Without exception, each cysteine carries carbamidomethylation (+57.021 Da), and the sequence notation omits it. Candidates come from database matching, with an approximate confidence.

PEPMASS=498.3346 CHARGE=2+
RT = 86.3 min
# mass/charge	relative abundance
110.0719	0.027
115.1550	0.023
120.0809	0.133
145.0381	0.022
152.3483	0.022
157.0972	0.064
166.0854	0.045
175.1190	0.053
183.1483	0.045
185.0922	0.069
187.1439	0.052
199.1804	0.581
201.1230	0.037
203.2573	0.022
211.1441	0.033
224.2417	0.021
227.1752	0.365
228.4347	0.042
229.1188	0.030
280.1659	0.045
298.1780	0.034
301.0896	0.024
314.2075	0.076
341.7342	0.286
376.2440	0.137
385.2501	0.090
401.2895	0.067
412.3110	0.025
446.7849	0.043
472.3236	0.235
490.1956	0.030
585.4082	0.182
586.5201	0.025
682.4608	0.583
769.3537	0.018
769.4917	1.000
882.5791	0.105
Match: LLSPLALLR 99%
Mass error: +0.7 ppm
Intensity explained: 87%
Cleavages seen: 7 of 8
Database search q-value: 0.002
Observed mass: 994.655 Da
Peak identities:
* 769.49 = y7
* 682.46 = y6
* 199.18 = a2
* 227.18 = b2
* 341.73 = y6^2+
* 472.32 = y4
* 585.41 = y5
* 376.24 = y7-18^2+
* 882.58 = y8
* 385.25 = y7^2+
* 314.21 = b3
* 185.09 = int. SP
* 401.29 = y3
* 157.10 = int. SP-28
* 175.12 = y1
* 280.17 = int. LSP-18
* 183.15 = int. PL-28
* 201.12 = int. LS
* 298.18 = int. LSP
* 211.14 = int. PL

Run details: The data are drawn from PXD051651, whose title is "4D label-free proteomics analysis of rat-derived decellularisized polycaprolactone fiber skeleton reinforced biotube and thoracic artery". The sample was obtained from Rattus norvegicus. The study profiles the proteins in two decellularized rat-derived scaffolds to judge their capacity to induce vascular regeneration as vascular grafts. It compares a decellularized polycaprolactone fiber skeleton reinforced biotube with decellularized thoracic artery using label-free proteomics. The sample: material: decellularized polycaprolactone fiber reinforced biotube. Digested with trypsin. Acquired on Orbitrap Fusion with HCD.